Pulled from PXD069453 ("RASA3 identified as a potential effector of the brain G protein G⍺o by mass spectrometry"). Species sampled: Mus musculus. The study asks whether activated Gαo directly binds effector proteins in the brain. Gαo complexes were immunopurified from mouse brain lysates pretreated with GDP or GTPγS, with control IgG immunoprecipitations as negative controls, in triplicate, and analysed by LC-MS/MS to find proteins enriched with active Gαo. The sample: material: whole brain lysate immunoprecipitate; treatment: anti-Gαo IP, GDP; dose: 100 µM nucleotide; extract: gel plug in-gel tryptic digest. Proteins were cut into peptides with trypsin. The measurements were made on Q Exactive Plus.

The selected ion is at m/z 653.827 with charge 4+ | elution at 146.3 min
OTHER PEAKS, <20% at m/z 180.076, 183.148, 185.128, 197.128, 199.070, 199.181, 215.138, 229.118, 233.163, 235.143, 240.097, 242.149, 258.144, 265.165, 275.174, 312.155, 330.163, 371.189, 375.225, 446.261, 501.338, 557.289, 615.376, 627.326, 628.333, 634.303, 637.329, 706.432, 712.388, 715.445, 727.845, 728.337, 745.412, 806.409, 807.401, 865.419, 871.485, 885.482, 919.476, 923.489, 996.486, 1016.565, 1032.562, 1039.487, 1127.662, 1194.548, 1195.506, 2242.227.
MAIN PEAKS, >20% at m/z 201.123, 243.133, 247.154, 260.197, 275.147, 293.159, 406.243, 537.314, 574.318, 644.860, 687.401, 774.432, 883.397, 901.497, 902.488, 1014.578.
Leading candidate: KHELEMDLESLEAANQSLQADLK
Estimated probability: 0.99
Not ruled out: n/a
Modified residues: none
Calculated monoisotopic mass: 2611.2799 Da
Share of listed intensity explained: 22%
Cleavages seen: 11 of 22
From protein: Unconventional myosin-XVIIIa (Myo18a, Q9JMH9)
Peak identities:
260.197 → y2
375.225 → y3
446.261 → y4
574.318 → y5
687.401 → y6
774.432 → y7
902.488 → y8
637.329 → b5
883.397 → b7
996.486 → b8
727.845 → b12++
557.289 → y5-NH3
1194.548 → b10-H2O
312.155 → internal-LES-H2O
330.163 → internal-LES